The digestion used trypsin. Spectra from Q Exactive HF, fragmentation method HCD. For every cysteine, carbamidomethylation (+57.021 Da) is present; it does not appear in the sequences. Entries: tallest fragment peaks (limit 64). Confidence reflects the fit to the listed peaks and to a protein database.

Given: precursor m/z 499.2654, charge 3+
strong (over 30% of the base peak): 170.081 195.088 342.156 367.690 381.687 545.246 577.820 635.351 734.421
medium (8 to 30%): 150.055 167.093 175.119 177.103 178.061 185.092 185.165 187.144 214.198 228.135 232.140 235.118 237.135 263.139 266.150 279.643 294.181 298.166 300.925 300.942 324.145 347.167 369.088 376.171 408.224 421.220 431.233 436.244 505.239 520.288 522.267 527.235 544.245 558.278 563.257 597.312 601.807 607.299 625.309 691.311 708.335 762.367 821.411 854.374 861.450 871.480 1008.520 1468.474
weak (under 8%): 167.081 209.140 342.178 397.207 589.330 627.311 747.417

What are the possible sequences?
FGHPSVHVLNNFK
Est. probability: 0.99

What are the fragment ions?
PS-H2O internal at 167.081; GH-CO internal at 167.093; a2 at 177.103; PS internal at 185.092; GH internal at 195.088; VH-CO internal at 209.140; LN internal at 228.135; HP internal at 235.118; VH internal at 237.135; y2 at 294.181; b3-H2O at 324.145; b3 at 342.156; LNN internal at 342.178; b7++ at 381.687; y3 at 408.224; HPSV internal at 421.220; y11+++ at 431.233; y7++ at 436.244; y4-NH3 at 505.239; y9-H2O++ at 520.288; y4 at 522.267; y10++ at 577.820; a6 at 597.312; b11++ at 601.807; b6-H2O at 607.299; b6 at 625.309; y5 at 635.351; y6 at 734.421; b7 at 762.367; y7 at 871.480